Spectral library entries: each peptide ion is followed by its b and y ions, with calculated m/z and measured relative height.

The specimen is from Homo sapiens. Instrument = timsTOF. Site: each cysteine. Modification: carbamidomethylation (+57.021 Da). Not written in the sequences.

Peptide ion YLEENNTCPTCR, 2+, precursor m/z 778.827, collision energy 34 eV
BEGIN PEAKS
mz 277.155 h 999 annotation b2
mz 406.197 h 533 annotation b3
mz 533.250 h 605 annotation y4
mz 535.240 h 677 annotation b4
mz 649.283 h 611 annotation b5
mz 693.281 h 305 annotation y5
mz 794.328 h 427 annotation y6
mz 864.373 h 422 annotation b7
mz 1024.404 h 344 annotation b8
mz 1151.457 h 233 annotation y9
mz 1280.499 h 278 annotation y10
END PEAKS

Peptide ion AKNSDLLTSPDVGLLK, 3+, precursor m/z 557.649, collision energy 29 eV
BEGIN PEAKS
mz 260.197 h 493 annotation y2
mz 371.229 h 312 annotation y7++
mz 422.232 h 912 annotation b8++
mz 430.302 h 999 annotation y4
mz 516.241 h 531 annotation b5
mz 529.371 h 368 annotation y5
mz 629.325 h 481 annotation b6
mz 644.398 h 524 annotation y6
mz 741.451 h 949 annotation y7
mz 742.409 h 543 annotation b7
mz 828.483 h 468 annotation y8
mz 843.457 h 780 annotation b8
mz 929.530 h 418 annotation y9
mz 930.489 h 69 annotation b9
END PEAKS

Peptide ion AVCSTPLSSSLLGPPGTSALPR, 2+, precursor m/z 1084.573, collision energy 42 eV
BEGIN PEAKS
mz 272.172 h 999 annotation y2
mz 456.293 h 974 annotation y4
mz 519.223 h 714 annotation b5
mz 543.325 h 529 annotation y5
mz 798.447 h 453 annotation y8
mz 895.500 h 831 annotation y9
mz 903.424 h 386 annotation b9
mz 952.521 h 579 annotation y10
mz 990.456 h 672 annotation b10
mz 1065.605 h 722 annotation y11
mz 1216.624 h 663 annotation b12
mz 1265.721 h 495 annotation y13
mz 1273.646 h 84 annotation b13
mz 1352.753 h 134 annotation y14
mz 1625.820 h 109 annotation b17
END PEAKS

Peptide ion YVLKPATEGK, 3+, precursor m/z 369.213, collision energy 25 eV
BEGIN PEAKS
mz 263.139 h 118 annotation b2
mz 301.661 h 193 annotation y6++
mz 333.177 h 108 annotation y3
mz 434.225 h 270 annotation y4
mz 471.785 h 255 annotation y9++
mz 505.262 h 132 annotation y5
mz 602.314 h 999 annotation y6
mz 730.409 h 259 annotation y7
mz 843.493 h 110 annotation y8
END PEAKS

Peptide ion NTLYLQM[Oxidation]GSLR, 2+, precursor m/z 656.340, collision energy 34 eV
BEGIN PEAKS
mz 288.203 h 504 annotation y2
mz 432.257 h 626 annotation y4
mz 492.245 h 656 annotation b4
mz 579.292 h 676 annotation y5
mz 707.350 h 868 annotation y6
mz 820.435 h 999 annotation y7
mz 983.498 h 717 annotation y8
mz 1096.582 h 636 annotation y9
END PEAKS

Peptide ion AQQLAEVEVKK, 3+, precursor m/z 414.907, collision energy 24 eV
BEGIN PEAKS
mz 275.208 h 957 annotation y2
mz 328.162 h 677 annotation b3
mz 374.276 h 559 annotation y3
mz 441.246 h 593 annotation b4
mz 458.279 h 999 annotation y8++
mz 503.319 h 719 annotation y4
mz 602.387 h 254 annotation y5
mz 641.325 h 880 annotation b6
mz 731.430 h 660 annotation y6
mz 802.467 h 838 annotation y7
mz 869.436 h 432 annotation b8
END PEAKS

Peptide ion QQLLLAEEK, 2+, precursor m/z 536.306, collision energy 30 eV
BEGIN PEAKS
mz 276.155 h 423 annotation y2
mz 370.208 h 503 annotation b3
mz 405.198 h 474 annotation y3
mz 476.235 h 663 annotation y4
mz 589.319 h 882 annotation y5
mz 702.403 h 999 annotation y6
mz 815.487 h 635 annotation y7
mz 943.546 h 438 annotation y8
END PEAKS

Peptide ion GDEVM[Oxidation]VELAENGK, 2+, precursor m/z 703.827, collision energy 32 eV
BEGIN PEAKS
mz 318.177 h 167 annotation y3
mz 447.220 h 325 annotation y4
mz 518.257 h 441 annotation y5
mz 548.202 h 350 annotation b5
mz 631.341 h 157 annotation y6
mz 647.271 h 167 annotation b6
mz 760.384 h 999 annotation y7
mz 776.313 h 355 annotation b7
mz 859.452 h 401 annotation y8
mz 889.397 h 284 annotation b8
mz 960.434 h 208 annotation b9
mz 1006.487 h 431 annotation y9
END PEAKS